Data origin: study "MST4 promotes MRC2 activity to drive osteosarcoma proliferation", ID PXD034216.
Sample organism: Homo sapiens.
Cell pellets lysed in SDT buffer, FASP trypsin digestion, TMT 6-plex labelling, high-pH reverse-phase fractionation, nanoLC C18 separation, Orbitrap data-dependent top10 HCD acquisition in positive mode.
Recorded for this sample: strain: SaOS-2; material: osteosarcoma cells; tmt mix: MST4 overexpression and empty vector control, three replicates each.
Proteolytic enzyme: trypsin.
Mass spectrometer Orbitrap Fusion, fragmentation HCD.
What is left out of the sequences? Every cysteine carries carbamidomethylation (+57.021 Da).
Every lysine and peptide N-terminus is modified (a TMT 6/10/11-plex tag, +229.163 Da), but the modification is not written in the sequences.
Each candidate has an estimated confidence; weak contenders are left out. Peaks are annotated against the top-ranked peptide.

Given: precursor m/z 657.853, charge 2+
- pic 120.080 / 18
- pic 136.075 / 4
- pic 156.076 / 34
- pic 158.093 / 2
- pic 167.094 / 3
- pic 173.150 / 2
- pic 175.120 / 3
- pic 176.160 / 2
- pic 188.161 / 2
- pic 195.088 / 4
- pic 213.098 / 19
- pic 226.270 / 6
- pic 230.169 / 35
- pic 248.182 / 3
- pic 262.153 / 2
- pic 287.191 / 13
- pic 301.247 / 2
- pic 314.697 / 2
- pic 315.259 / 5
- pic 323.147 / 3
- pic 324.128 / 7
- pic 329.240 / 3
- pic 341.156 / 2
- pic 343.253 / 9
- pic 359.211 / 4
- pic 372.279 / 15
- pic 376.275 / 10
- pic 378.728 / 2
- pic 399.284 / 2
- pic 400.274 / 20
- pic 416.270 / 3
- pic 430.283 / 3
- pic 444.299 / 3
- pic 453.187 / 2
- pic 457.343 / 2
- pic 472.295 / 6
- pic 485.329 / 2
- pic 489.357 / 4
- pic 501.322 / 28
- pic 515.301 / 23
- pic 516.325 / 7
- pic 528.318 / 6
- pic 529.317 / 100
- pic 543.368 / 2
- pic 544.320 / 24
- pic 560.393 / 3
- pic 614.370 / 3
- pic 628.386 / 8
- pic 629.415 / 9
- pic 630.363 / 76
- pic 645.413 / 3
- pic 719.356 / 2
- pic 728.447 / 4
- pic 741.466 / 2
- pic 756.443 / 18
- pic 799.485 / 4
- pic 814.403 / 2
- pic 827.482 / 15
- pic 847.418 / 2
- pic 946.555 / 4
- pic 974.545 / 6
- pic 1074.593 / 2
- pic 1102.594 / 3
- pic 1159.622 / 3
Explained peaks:
  156.08 y1 +H
  213.10 y2 +G
  341.16 y3 +Q
  343.25 b1 +I
  400.27 b2 +G
  515.30 b3 +D
  628.39 b4 +L
  756.44 b5 +Q
  827.48 b6 +A
  974.55 b7 +F
  1159.62 b9 +QG
  195.09 y2-H2O
  323.15 y3-H2O
  324.13 y3-NH3
  315.26 a1
  372.28 a2
  728.45 a5
  799.49 a6
  946.56 a7
  120.08 imm(F)
  230.17 tag ion
First choice: IGDLQAFQGH
Match confidence: 99%
Modified residues: only the fixed ones
Molecular formula: C56[13C]4H92N15[15N]O17
Backbone bonds with an ion: 9 of 9
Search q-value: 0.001
Measured neutral mass: 1313.691 Da
Residues the ladder does not order: none